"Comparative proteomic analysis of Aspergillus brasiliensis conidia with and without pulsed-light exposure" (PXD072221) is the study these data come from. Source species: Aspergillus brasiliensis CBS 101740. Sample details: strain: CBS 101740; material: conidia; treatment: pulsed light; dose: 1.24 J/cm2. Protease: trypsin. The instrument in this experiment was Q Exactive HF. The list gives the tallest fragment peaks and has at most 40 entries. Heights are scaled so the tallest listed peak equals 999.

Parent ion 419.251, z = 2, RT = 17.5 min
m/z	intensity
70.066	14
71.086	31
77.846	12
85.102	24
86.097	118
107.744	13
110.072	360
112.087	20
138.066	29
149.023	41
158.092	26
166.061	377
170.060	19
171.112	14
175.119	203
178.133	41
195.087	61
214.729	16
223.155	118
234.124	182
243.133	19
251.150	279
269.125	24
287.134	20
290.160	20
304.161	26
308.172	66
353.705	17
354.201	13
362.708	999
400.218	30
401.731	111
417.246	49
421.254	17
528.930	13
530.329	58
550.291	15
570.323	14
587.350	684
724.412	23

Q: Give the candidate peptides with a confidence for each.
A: {"IHGILER": "99%"}

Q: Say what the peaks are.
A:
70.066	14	?
71.086	31	?
77.846	12	?
85.102	24	?
86.097	118	Imm-L/I
107.744	13	?
110.072	360	Imm-H
112.087	20	Imm-R-NH3
138.066	29	?
149.023	41	?
158.092	26	y_1-NH3
166.061	377	?
170.060	19	?
171.112	14	int. GI
175.119	203	y_1
178.133	41	?
195.087	61	int. HG
214.729	16	?
223.155	118	a_2
234.124	182	?
243.133	19	int. LE
251.150	279	b_2
269.125	24	?
287.134	20	y_2-NH3
290.160	20	b_3-H2O
304.161	26	y_2
308.172	66	b_3
353.705	17	y_6-H2O++
354.201	13	?
362.708	999	y_6++
400.218	30	y_3-NH3
401.731	111	?
417.246	49	y_3
421.254	17	b_4
528.930	13	?
530.329	58	y_4
550.291	15	?
570.323	14	y_5-NH3
587.350	684	y_5
724.412	23	y_6

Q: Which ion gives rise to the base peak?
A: At m/z 362.708: y_6++, corresponding to the last 6 residues (HGILER), charge 2+.

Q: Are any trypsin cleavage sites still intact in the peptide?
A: It has none.

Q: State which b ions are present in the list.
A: b2, b3 and b4.